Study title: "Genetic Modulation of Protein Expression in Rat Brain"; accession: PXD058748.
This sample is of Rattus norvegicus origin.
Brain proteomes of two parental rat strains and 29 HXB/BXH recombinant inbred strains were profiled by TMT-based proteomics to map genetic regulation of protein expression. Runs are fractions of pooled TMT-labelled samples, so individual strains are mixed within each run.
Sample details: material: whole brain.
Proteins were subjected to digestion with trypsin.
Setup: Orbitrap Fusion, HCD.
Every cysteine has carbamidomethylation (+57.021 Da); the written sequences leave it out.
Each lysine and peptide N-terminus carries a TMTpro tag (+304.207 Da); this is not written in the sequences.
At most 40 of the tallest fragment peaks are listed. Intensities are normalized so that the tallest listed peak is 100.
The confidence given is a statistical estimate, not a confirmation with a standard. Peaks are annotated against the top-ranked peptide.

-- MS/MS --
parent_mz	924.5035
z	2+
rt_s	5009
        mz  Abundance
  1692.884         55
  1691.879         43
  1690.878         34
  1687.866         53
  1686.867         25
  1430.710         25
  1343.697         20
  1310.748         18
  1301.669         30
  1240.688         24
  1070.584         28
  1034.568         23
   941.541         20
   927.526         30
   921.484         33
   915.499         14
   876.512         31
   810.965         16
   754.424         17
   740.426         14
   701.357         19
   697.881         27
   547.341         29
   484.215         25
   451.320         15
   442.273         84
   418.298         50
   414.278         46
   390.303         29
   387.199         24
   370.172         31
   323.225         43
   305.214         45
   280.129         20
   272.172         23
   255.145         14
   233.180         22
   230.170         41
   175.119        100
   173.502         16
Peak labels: 175.119 is y1+, 305.214 is whole tag, 370.172 is y3-NH3+, 387.199 is y3+, 390.303 is a1+, 418.298 is b1+, 484.215 is y4-NH3+, 547.341 is b2+, 701.357 is y6+, 915.499 is prec-H2O++, 921.484 is b6+, 927.526 is y8+, 1034.568 is b7+, 1301.669 is y12+, 1430.710 is y13+
Peptide: LETGSELLSLNPDR (high)
Modifications: only the fixed ones; Molecular formula: C73[13C]7H135N19[15N]2O28; Calculated mass: 1846.9961 Da; Precursor mass error: -2.0 ppm; Matched intensity: 40%; Bonds covered: 7 of 13